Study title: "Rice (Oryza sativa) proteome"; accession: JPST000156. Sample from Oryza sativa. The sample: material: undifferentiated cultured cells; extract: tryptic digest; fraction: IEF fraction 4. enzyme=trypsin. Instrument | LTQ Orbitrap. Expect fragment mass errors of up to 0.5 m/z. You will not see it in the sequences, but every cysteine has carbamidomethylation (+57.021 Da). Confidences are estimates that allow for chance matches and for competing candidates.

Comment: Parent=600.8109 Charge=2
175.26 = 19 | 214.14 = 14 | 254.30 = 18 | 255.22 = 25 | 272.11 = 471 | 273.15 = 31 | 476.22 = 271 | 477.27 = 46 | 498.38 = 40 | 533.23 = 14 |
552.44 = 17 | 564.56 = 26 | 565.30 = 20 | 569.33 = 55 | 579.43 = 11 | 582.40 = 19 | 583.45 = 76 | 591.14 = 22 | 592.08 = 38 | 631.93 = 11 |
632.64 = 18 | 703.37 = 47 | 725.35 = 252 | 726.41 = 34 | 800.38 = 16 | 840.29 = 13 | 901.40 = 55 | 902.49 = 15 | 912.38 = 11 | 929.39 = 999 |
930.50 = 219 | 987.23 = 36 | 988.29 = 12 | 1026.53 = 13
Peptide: GRFDGVAPEPR (confident)
Mods: none
Chemical formula: C52H81N17O16
Theoretical neutral mass: 1199.6047 Da
Intensity explained: 86%
Bond coverage: 8 of 10
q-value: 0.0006
Neutral mass: 1199.607 Da
Order not shown by the fragments: G1-R2, F3-D4
Peak identities: 272.11 y2, 498.38 y4, 569.33 y5, 725.35 y7, 214.14 b2, 476.22 b4, 533.23 b5, 703.37 b7, 800.38 b8, 929.39 b9, 1026.53 b10, 255.22 y2-NH3, 901.40 a9, 477.27 b4 isotope, 726.41 y7 isotope, 930.50 b9 isotope